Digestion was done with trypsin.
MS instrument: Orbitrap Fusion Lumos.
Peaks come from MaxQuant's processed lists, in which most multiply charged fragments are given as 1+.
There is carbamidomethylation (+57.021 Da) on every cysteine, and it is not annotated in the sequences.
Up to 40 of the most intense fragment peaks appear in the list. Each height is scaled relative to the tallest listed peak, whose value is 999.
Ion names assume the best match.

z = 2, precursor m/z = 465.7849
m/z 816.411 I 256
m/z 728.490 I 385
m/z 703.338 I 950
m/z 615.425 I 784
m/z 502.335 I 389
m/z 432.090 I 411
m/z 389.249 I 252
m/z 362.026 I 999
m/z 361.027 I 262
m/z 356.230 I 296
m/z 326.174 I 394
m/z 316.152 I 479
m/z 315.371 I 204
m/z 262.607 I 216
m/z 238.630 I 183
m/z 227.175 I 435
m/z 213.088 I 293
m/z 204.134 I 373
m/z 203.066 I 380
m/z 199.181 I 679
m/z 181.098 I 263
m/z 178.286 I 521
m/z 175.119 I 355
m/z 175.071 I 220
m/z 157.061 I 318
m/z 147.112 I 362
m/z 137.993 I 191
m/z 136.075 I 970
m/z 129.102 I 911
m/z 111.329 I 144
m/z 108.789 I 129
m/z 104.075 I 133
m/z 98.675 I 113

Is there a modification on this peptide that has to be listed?
No, nothing to report.

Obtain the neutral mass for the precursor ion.
929.555 Da, obtained as 2 × (m/z − 1.00728).

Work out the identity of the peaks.
147.112: y1 +K | 389.249: y3 +NK | 502.335: y4 +L | 615.425: y5 +L | 728.490: y6 +I | 203.066: b2 +SD | 316.152: b3 +I | 129.102: y1-H2O | 175.071: a2 | 356.230: int. LNK

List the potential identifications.
SDILLNKK
Certainty: 98%

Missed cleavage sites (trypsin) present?
1, after K7.

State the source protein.
Large ribosomal subunit protein bL20m (mRpL20, Q9VU36), residues 93 to 100.

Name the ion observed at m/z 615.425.
You are looking at y5 at m/z 615.425, which corresponds to the last 5 residues (LLNKK), charge 1+.

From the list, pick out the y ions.
y1, y3, y4, y5 and y6.